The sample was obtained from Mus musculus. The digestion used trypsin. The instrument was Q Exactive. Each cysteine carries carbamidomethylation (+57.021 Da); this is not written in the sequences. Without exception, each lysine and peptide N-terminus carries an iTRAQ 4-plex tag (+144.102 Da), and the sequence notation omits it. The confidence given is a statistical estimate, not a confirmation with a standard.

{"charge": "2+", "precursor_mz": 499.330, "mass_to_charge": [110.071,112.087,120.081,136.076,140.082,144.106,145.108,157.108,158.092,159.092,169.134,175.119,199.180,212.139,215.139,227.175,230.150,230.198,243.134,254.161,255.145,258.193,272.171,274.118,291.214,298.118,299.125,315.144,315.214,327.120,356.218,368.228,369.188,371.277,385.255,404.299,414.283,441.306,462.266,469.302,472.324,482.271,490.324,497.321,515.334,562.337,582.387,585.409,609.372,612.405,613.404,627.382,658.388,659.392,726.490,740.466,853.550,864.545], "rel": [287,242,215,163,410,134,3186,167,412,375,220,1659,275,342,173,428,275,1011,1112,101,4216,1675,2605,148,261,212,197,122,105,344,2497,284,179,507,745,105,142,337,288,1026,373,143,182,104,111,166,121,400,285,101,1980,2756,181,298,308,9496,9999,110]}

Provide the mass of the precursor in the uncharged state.
Take the m/z, subtract 1.00728, multiply what remains by 2, and you get 996.645 Da.

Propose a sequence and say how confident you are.
ILELIPR [high]

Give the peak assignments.
112.087  imm. R-NH3
145.108  intact tag
157.108  y1-H2O
158.092  y1-NH3
175.119  y1
199.180  internal-LI-CO
215.139  internal-LE-CO
227.175  internal-LI
230.198  a1
243.134  internal-LE
254.161  y2-H2O
255.145  y2-NH3
258.193  b1
272.171  y2
356.218  internal-LEL
368.228  y3-NH3
371.277  b2
385.255  y3
469.302  internal-LELI
472.324  a3
490.324  parent-H2O^2+
585.409  a4
609.372  y5-H2O
613.404  b4
627.382  y5
726.490  b5
740.466  y6

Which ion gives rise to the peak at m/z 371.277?
The ion b2 gives the peak at m/z 371.277; it corresponds to the first 2 residues (IL), charge 1+.